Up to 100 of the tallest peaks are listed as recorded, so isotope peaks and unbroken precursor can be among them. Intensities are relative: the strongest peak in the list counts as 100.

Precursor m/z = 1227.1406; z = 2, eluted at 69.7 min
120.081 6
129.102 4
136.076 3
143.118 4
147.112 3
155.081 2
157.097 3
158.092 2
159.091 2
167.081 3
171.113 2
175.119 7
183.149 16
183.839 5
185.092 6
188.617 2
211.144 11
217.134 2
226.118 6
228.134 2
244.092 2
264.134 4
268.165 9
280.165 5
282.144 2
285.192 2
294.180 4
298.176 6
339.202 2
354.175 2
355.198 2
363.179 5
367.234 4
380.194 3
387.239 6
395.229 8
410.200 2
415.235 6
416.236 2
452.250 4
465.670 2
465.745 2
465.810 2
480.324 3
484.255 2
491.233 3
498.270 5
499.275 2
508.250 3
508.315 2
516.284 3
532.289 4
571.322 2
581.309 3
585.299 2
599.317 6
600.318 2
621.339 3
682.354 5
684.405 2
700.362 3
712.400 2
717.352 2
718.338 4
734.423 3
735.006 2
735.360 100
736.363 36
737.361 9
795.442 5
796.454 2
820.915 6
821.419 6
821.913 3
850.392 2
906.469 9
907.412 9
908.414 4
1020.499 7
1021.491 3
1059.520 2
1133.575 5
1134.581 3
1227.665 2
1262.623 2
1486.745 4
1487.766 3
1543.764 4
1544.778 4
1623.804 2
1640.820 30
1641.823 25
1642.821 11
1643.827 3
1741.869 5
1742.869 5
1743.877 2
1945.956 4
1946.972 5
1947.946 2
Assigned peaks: 175.119 -> y1 +R; 363.179 -> y3 +GM; 491.233 -> y4 +Q; 735.360 -> y6 +PF; 850.392 -> y7 +D; 907.412 -> y8 +G; 1020.499 -> y9 +L; 1133.575 -> y10 +L; 1486.745 -> y13 +PQQ; 1543.764 -> y14 +G; 1640.820 -> y15 +P; 820.915 -> y15++; 1741.869 -> y16 +T; 1945.956 -> y18 +GF; 211.144 -> b2 +IP; 298.176 -> b3 +S; 395.229 -> b4 +P; 508.315 -> b5 +I; 712.400 -> b7 +GF; 158.092 -> y1-NH3; 718.338 -> y6-NH3; 1623.804 -> y15-NH3; 280.165 -> b3-H2O; 795.442 -> b8-H2O; 183.149 -> a2; 367.234 -> a4; 684.405 -> a7; 143.118 -> internal IG-CO; 155.081 -> internal PG; 157.097 -> internal PS-CO; 167.081 -> internal PS-H2O; 171.113 -> internal IG; 185.092 -> internal PS; 226.118 -> internal PQ; 264.134 -> internal PSP-H2O; 268.165 -> internal PIG; 282.144 -> internal PSP; 354.175 -> internal PQQ; 355.198 -> internal SPIG; 380.194 -> internal PGPQ; 415.235 -> internal PIGF; 452.250 -> internal PSPIG; 508.250 -> internal PGPQQ; 516.284 -> internal PIGFT; 599.317 -> internal PSPIGF; 621.339 -> internal PGPQQL; 120.081 -> imm. F; 416.236 -> internal PIGF 13C; 600.318 -> internal PSPIGF 13C; 736.363 -> y6 13C; 737.361 -> y6 13C2; 821.419 -> y15++ 13C; 908.414 -> y8 13C; 1134.581 -> y10 13C; 1544.778 -> y14 13C; 1641.823 -> y15 13C; 1642.821 -> y15 13C2; 1643.827 -> y15 13C3; 1742.869 -> y16 13C; 1743.877 -> y16 13C2; 1946.972 -> y18 13C
Peptide candidates:
  IPSPIGFTPGPQQLLGDPFQGMR [confident]
PTMs: none; Cleavages seen: 16 of 22; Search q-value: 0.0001; Protein: Eukaryotic translation initiation factor 4E transporter (EIF4ENIF1, Q9NRA8); Taxon: Homo sapiens; Residues whose order the peaks leave open: I1-P2, G6-F7, P11-Q13, P18-F19, G21-M22

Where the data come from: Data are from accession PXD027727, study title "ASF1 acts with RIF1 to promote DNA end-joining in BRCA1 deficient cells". The sample originates from Homo sapiens. Experimental condition: strain: HEK293T; material: cells; genotype: overexpression of SFB-tagged ASF1B; treatment: bait: SFB-ASF1B; extract: tandem affinity purification. Digested with trypsin. Instrument: Q Exactive HF; fragmentation: HCD.